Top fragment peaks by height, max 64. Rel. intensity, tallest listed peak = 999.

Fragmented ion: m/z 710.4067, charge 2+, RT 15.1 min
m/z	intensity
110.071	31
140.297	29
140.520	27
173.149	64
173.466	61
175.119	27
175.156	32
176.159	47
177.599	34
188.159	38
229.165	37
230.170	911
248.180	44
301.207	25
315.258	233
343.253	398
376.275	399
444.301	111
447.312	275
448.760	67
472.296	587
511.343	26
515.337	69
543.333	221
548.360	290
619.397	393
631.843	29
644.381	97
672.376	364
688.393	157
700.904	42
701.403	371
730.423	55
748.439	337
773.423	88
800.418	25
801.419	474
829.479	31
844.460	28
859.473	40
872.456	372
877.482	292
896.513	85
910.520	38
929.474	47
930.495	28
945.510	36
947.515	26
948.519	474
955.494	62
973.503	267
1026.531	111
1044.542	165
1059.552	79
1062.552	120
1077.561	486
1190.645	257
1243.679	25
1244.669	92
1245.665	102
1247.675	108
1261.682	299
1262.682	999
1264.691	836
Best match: [TMT6plex]-LEAEEATAK[TMT6plex]
Confidence in the match: confident, 99%
Lower-ranked matches: none
Mods: a TMT 6/10/11-plex tag on the N-terminus and a TMT 6/10/11-plex tag on K9
Molecular formula: C56[13C]8H108N12[15N]2O21
Calculated monoisotopic mass: 1418.8023 Da
Precursor mass error: -2.4 ppm
Backbone bonds with an ion: 8 of 8
Taxon: Chaetomium thermophilum
Labelled peaks:
  376.28 y1
  447.31 y2
  548.36 y3
  619.40 y4
  748.44 y5
  877.48 y6
  948.52 y7
  1077.56 y8
  343.25 b1
  472.30 b2
  543.33 b3
  672.38 b4
  801.42 b5
  872.46 b6
  973.50 b7
  1044.54 b8
  730.42 y5-H2O
  859.47 y6-H2O
  1059.55 y8-H2O
  955.49 b7-H2O
  1026.53 b8-H2O
  315.26 a1
  444.30 a2
  515.34 a3
  644.38 a4
  773.42 a5
  844.46 a6
  945.51 a7
  701.40 prec-H2O^2
  230.17 intact tag

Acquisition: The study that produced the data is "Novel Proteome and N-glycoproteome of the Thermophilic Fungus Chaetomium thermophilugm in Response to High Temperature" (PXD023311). Origin (species): Thermochaetoides thermophila. The sample: strain: CGMCC 3.17990; material: mycelium; medium: CCM medium; time: 3 days growth; temperature: 30, 50 and 55 °C mixed in one TMT set; fraction: 2. The proteins had been digested by trypsin. Run on Q Exactive Plus, fragmented with HCD.